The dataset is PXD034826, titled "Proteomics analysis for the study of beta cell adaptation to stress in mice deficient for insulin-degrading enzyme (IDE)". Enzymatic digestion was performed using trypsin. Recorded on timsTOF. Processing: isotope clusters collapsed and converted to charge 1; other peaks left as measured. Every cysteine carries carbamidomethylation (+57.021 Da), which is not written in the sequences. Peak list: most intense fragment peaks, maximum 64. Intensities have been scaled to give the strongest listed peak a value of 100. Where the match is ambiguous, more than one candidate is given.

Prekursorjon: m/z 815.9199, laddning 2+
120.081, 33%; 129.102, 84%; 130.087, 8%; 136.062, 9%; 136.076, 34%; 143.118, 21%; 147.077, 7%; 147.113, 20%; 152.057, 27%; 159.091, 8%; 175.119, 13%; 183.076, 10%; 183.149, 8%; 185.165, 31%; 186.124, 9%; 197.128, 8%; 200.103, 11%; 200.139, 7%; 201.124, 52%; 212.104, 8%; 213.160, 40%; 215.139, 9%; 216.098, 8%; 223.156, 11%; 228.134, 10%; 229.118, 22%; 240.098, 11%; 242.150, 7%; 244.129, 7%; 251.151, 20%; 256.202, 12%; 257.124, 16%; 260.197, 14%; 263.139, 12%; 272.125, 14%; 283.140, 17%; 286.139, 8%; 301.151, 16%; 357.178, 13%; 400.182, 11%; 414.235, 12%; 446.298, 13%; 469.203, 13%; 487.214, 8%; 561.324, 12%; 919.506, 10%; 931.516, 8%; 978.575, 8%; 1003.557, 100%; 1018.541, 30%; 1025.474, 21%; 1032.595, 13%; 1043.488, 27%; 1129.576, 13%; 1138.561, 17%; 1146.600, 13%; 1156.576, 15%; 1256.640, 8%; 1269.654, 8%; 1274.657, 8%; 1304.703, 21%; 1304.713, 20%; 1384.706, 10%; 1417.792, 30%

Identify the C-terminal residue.
Lysine, K.

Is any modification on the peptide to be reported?
No reportable modification.

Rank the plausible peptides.
DLQQQSEQLDSVLK
ID confidence: confident

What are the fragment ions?
147.113 y1, 260.197 y2, 446.298 y4, 561.324 y5, 931.516 y8, 1018.541 y9, 1146.600 y10, 1274.657 y11, 229.118 b2, 357.178 b3, 129.102 y1-H2O, 130.087 y1-NH3, 1129.576 y10-NH3, 1256.640 y11-H2O, 1384.706 y12-H2O, 201.124 a2

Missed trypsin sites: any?
None present.